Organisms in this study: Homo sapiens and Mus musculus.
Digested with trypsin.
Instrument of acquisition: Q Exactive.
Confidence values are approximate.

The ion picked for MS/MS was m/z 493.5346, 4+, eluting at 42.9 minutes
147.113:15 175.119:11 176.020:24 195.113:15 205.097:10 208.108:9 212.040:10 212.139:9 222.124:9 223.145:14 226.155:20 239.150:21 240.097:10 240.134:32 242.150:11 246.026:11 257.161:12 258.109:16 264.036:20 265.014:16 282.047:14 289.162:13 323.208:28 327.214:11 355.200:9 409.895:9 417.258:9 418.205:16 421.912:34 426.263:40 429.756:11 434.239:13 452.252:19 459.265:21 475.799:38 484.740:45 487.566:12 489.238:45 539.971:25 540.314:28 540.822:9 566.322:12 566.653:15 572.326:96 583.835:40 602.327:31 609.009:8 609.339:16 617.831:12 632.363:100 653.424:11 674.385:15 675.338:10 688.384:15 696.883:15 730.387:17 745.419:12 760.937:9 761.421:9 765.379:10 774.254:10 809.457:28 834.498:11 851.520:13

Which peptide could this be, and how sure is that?
KQPPKEPSEVPTPKRPR (confident, 99%)

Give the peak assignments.
175.119 y1; 195.113 int(PP); 226.155 int(PK); 239.150 b2-H2O; 240.134 b2-NH3; 257.161 b2; 323.208 int(PPK); 327.214 y5++; 355.200 int(PKE); 417.258 y7-H2O++; 421.912 y11+++; 426.263 y7++; 434.239 b4-NH3; 452.252 int(PPKE); 475.799 y8++; 539.971 y14+++; 540.314 y9++; 572.326 y15+++; 583.835 y10++; 632.363 y11++; 653.424 y5; 696.883 y12++; 760.937 y13++; 809.457 y14++; 834.498 y7-NH3; 851.520 y7

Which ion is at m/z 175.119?
m/z 175.119 = y1; the last residue (R), charge 1+.

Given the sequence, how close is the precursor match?
Against the calculated m/z of 493.5338, the error is +1.6 ppm.

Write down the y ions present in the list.
y1, y5, y7, y8, y9, y10, y11, y12, y13, y14 and y15.

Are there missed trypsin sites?
The chain stayed uncut after K1, K5 and K14, which makes 3.